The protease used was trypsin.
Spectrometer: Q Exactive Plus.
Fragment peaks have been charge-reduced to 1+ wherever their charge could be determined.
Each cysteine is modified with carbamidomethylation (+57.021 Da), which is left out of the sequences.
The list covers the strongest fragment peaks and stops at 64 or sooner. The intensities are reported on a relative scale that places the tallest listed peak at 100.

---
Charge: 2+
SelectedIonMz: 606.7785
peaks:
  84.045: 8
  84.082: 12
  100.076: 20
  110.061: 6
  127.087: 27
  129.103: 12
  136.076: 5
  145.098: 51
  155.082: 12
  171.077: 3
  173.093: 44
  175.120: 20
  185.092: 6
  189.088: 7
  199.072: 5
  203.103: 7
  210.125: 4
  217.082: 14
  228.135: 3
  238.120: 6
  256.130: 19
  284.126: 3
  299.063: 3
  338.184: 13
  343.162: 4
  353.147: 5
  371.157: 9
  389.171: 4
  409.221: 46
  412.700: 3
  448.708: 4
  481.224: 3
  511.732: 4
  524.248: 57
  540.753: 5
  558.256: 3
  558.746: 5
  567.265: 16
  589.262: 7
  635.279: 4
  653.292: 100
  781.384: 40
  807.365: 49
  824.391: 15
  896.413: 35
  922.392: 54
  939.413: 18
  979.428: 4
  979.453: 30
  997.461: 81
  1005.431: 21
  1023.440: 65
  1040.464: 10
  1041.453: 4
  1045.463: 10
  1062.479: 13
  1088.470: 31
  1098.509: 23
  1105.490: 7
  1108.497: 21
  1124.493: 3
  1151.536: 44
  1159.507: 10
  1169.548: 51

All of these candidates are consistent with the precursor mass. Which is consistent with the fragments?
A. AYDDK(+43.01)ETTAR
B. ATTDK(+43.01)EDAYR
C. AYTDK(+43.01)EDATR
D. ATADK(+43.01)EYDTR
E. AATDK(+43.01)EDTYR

Best fit: B

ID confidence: 0.90
Assignments: 175.120 is y1, 338.184 is y2, 409.221 is y3, 524.248 is y4, 653.292 is y5, 824.391 is y6, 412.700 is y6²⁺, 939.413 is y7, 1040.464 is y8, 173.093 is b2, 389.171 is b4, 635.279 is y5-H2O, 807.365 is y6-NH3, 922.392 is y7-NH3, 1023.440 is y8-NH3, 511.732 is y8-H2O²⁺, 1124.493 is y9-NH3, 155.082 is b2-H2O, 256.130 is b3-H2O, 371.157 is b4-H2O, 145.098 is a2, 185.092 is internal-TT-H2O, 189.088 is internal-TD-CO, 199.072 is internal-TD-H2O, 203.103 is internal-TT, 217.082 is internal-TD, 84.045 is immonium E-H2O, 136.076 is immonium Y